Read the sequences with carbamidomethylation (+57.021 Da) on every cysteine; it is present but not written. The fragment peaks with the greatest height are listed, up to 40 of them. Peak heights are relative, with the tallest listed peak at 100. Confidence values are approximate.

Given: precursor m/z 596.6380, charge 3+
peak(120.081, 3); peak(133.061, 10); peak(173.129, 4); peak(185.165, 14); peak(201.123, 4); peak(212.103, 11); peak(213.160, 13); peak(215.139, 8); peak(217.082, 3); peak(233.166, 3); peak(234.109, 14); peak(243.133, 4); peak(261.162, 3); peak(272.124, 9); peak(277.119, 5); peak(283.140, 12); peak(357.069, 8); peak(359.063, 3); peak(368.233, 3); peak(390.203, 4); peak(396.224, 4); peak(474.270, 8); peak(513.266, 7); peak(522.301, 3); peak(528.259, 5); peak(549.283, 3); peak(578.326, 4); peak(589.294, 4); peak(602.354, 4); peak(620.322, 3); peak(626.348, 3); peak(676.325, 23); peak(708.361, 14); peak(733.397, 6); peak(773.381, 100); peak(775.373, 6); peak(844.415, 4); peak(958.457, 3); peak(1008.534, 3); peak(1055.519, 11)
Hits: {"VLIFEMPNAPSDEAVR": 0.99}
Modifications: none
Share of listed intensity explained: 66%
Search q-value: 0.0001
Precursor neutral mass: 1786.892 Da
Residues the ladder does not order: V1-L2, I3-E5, E13-R16
Peak annotations:
120.081  Imm-F
185.165  a2
212.103  int PN
213.160  b2
233.166  int IF-CO
261.162  int IF
277.119  int FE
283.140  int PNA
390.203  int IFE
474.270  y4
528.259  y10++
589.294  y5
602.354  b5
676.325  y6
733.397  b6
773.381  y7
844.415  y8
958.457  y9
1055.519  y10

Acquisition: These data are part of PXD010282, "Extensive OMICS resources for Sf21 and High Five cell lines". The study covers Spodoptera frugiperda and Trichoplusia ni. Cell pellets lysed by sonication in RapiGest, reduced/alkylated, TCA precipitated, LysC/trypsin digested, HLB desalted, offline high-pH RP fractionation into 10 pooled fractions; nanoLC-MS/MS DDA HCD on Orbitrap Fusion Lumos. Sample conditions: strain: High Five; material: cells; extract: tryptic peptides, high pH reversed-phase prefractionated; method: MaxQuant Andromeda peak list, HCD FTMS. The proteins were cleaved with trypsin. Fragments with a clear isotope pattern were recalculated as singly charged ions.